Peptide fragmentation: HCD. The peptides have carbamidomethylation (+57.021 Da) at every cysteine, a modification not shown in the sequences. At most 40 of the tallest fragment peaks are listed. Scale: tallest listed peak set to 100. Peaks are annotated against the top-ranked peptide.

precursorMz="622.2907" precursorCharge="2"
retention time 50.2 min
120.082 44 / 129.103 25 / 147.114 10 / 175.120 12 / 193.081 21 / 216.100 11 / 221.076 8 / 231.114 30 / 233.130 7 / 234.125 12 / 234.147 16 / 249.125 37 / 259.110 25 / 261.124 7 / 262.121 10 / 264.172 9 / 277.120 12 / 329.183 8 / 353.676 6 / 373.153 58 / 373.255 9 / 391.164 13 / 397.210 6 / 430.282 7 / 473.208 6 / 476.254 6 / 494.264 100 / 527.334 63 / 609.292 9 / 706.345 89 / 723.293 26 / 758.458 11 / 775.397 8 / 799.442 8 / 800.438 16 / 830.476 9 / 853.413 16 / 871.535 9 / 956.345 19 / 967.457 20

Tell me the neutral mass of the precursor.
Result 1242.567 Da; calc: (m/z − 1.00728) × 2.

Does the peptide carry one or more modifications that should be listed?
No reportable modification.

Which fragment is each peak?
y1 +K at 147.11, y2 +S at 234.15, y3 +Y at 397.21, y4 +P at 494.26, y5 +D at 609.29, y6 +P at 706.35, y6 2+ at 353.68, y7 +F at 853.41, y8 +N at 967.46, b2 +EF at 277.12, b3 +N at 391.16, y1-H2O at 129.10, y4-H2O at 476.25, b2-H2O at 259.11, b3-H2O at 373.15, a2 at 249.13, PY-CO internal at 233.13, FN-CO internal at 234.13, PY internal at 261.12, FN internal at 262.12, PDPY internal at 473.21, imm(F) at 120.08

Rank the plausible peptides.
{"EFNFPDPYSK": "firm"}

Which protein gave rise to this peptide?
4'-phosphopantetheine phosphatase (PANK4, Q9NVE7), residues 516 to 525.